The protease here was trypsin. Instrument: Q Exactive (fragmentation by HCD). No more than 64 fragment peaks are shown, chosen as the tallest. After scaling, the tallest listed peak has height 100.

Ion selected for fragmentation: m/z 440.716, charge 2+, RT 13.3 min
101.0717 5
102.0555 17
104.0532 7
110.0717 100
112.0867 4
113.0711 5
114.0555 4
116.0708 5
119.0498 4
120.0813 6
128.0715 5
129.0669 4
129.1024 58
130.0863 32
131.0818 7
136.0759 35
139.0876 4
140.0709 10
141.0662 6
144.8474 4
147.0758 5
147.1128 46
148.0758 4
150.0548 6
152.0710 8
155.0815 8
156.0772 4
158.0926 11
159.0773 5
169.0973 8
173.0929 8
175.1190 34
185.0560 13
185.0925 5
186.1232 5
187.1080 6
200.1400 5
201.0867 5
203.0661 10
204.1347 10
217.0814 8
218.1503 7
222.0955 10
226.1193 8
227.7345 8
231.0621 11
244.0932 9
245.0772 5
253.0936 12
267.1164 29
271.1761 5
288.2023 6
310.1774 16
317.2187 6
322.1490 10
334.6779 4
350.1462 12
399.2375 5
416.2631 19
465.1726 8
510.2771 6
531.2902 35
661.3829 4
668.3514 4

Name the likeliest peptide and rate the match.
(-17.03)-QTHDQIR (0.99)

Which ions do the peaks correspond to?
101.0717  Q immonium
110.0717  H immonium
112.0867  R-NH3 immonium
158.0926  y1-NH3
175.1190  y1
185.0925  a2
271.1761  y2-NH3
288.2023  y2
322.1490  a3
334.6779  y5^2+
350.1462  b3
399.2375  y3-NH3
416.2631  y3
465.1726  b4
531.2902  y4
668.3514  y5

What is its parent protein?
Serine protease inhibitor 88Ea (Spn88Ea, Q9VFC2), residues 172 to 178.

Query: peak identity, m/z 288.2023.
The annotation at m/z 288.2023 is y2, which stands for the last 2 residues (IR), charge 1+.

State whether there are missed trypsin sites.
No site was missed.